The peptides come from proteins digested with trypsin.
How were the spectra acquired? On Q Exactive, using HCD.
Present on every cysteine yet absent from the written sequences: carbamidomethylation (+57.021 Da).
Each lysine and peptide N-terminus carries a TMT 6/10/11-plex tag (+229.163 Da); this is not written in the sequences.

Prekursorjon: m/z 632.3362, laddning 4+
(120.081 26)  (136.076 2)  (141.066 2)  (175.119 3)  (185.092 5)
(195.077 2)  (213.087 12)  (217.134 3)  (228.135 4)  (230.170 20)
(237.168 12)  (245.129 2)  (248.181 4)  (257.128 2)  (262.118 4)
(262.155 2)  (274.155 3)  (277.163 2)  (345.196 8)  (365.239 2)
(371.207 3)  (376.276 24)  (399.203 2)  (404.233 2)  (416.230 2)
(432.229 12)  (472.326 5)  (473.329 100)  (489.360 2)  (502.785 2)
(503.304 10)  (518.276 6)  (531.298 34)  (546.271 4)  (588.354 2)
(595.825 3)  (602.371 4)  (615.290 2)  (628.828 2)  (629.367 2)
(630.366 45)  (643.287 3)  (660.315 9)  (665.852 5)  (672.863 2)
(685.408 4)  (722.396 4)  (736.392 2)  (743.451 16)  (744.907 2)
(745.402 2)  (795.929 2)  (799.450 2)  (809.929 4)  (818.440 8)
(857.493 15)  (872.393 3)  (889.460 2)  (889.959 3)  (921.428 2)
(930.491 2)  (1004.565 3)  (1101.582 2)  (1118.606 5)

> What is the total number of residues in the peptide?
18 residues.

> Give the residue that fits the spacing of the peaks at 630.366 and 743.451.
The observed gap, 113.085, agrees with the residue mass of leucine or isoleucine (L/I), 113.084.

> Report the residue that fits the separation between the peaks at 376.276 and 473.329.
The spacing comes out at 97.053. That corresponds to proline (P), residue mass 97.053.

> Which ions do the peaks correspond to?
473.329 -> y2, 630.366 -> b4, 531.298 -> b3, 120.081 -> F immonium, 376.276 -> y1, 230.170 -> cleaved tag, 743.451 -> b5, 857.493 -> b6, 237.168 -> y2++, 213.087 -> PD internal, 432.229 -> b2, 503.304 -> a3, 345.196 -> b1, 1118.606 -> b8, 185.092 -> PD-CO internal, 685.408 -> y4, 602.371 -> a4, 262.118 -> NF internal, 228.135 -> LN internal, 1004.565 -> b7, 217.134 -> PF-CO internal, 588.354 -> y3, 1101.582 -> b8-NH3, 404.233 -> a2, 799.450 -> y5, 245.129 -> PF internal

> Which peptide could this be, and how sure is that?
DSVVLNFNPFM[Oxidation]AFNPDPK (0.90)

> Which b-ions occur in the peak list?
b1, b2, b3, b4, b5, b6, b7 and b8.